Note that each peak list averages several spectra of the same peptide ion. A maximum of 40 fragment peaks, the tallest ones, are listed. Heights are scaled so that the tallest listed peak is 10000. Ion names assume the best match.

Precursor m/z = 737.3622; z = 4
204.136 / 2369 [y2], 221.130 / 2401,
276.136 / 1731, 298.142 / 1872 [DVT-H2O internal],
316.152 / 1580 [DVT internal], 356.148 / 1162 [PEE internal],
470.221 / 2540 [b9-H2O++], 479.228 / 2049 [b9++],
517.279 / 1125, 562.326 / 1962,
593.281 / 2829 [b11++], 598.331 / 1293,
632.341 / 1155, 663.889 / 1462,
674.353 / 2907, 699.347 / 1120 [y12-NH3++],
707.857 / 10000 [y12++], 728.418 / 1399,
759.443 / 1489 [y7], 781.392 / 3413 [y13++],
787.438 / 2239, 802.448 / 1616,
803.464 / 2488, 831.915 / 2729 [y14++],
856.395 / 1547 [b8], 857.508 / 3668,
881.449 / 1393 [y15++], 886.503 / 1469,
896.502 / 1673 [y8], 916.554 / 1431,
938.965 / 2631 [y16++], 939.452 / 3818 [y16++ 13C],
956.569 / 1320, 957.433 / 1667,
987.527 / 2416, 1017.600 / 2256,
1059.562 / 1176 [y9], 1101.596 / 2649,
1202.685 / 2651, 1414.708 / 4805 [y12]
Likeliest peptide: GHKAGEEFTIDVTFPEEYHAENLKGK (very likely)
PTMs: none
Formula: C132H196N34O43
Theoretical neutral mass: 2945.4196 Da
Intensity explained: 55%
Protein match: Trigger factor (tig, P0A850)
Order not fixed by the main ion series: G1-F8, P15-E17, A20-K24, G25-K26

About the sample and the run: The origin of the sample is Escherichia coli. The method of fragmentation was HCD.